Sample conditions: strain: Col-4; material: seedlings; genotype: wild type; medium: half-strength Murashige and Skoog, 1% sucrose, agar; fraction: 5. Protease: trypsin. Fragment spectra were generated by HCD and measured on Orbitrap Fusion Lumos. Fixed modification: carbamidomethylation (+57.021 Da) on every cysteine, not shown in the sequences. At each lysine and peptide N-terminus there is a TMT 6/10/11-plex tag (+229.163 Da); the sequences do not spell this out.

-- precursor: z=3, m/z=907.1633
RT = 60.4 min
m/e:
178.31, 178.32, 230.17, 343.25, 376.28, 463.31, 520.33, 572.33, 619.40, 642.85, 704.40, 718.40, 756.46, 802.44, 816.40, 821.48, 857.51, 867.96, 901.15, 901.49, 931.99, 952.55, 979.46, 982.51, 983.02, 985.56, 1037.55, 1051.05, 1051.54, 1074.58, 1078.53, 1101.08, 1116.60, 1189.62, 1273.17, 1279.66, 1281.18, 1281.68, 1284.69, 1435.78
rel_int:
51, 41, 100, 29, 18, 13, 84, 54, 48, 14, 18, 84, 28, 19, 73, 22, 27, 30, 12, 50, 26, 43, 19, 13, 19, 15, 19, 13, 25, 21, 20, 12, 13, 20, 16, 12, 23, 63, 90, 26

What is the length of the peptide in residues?
Peptide length = 18 residues.

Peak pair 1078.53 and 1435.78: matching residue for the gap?
The residue matching the gap of 357.25 is lysine (K) with a TMT 6/10/11-plex tag, residue mass 357.26.

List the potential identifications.
LNDEDYVKPAMQTHVGSK - 0.99

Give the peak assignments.
230.17 = intact tag; 343.25 = b1; 376.28 = y1; 463.31 = y2; 520.33 = y3; 572.33 = b3; 619.40 = y4; 642.85 = y10^2; 718.40 = b8^2; 756.46 = y5; 802.44 = b10^2; 816.40 = b5; 821.48 = y11^2; 857.51 = y6; 867.96 = b11^2; 901.15 = precursor-H2O^3; 901.49 = precursor-NH3^3; 931.99 = b12^2; 952.55 = y13^2; 979.46 = b6; 982.51 = b13^2; 983.02 = b13^2+i; 985.56 = y7; 1051.05 = b14^2; 1051.54 = b14^2+i; 1074.58 = y15^2; 1078.53 = b7; 1116.60 = y8; 1284.69 = y10; 1435.78 = b8

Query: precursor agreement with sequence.
Theoretical m/z 907.1613; mass error +2.3 ppm.

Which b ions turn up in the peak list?
b1, b3, b5, b6, b7, b8, b10, b11, b12, b13 and b14.